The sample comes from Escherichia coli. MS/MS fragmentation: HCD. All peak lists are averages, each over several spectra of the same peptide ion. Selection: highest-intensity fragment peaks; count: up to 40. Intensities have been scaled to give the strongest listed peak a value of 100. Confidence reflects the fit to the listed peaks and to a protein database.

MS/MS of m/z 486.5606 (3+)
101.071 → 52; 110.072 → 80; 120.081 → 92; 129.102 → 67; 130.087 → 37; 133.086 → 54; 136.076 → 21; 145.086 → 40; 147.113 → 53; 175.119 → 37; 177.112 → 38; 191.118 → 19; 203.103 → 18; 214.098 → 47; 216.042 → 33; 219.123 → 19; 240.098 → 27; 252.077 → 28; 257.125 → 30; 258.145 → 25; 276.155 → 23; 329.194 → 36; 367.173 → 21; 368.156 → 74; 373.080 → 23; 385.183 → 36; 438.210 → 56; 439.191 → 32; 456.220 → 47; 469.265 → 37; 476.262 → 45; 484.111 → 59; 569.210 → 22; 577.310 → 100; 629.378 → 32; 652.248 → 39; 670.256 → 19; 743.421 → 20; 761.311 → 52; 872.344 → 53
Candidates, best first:
#1 QQQALQY(ph)ELEK, 99%
Chemical formula: C60H97N16O24P | Calculated monoisotopic mass: 1456.6599 Da | Intensity explained: 45% | Protein match: Z-ring associated protein G (zapG, P0ADW3) | Protein's organism: Escherichia coli | Stretches of unproven order: L5-Q6, Y7-L9
Peak assignments:
101.071 → 52 [a1]; 110.072 → 80 [unassigned]; 120.081 → 92 [unassigned]; 129.102 → 67 [y1-H2O]; 130.087 → 37 [y1-NH3]; 133.086 → 54 [unassigned]; 136.076 → 21 [imm Y]; 145.086 → 40 [unassigned]; 147.113 → 53 [y1]; 175.119 → 37 [unassigned]; 177.112 → 38 [unassigned]; 191.118 → 19 [unassigned]; 203.103 → 18 [unassigned]; 214.098 → 47 [unassigned]; 216.042 → 33 [imm Y(ph)]; 219.123 → 19 [unassigned]; 240.098 → 27 [b2-NH3]; 252.077 → 28 [unassigned]; 257.125 → 30 [b2]; 258.145 → 25 [y2-H2O]; 276.155 → 23 [y2]; 329.194 → 36 [unassigned]; 367.173 → 21 [b3-H2O]; 368.156 → 74 [b3-NH3]; 373.080 → 23 [unassigned]; 385.183 → 36 [b3]; 438.210 → 56 [b4-H2O]; 439.191 → 32 [b4-NH3]; 456.220 → 47 [b4]; 469.265 → 37 [unassigned]; 476.262 → 45 [unassigned]; 484.111 → 59 [unassigned]; 569.210 → 22 [unassigned]; 577.310 → 100 [unassigned]; 629.378 → 32 [unassigned]; 652.248 → 39 [unassigned]; 670.256 → 19 [unassigned]; 743.421 → 20 [unassigned]; 761.311 → 52 [y5]; 872.344 → 53 [y6-NH3]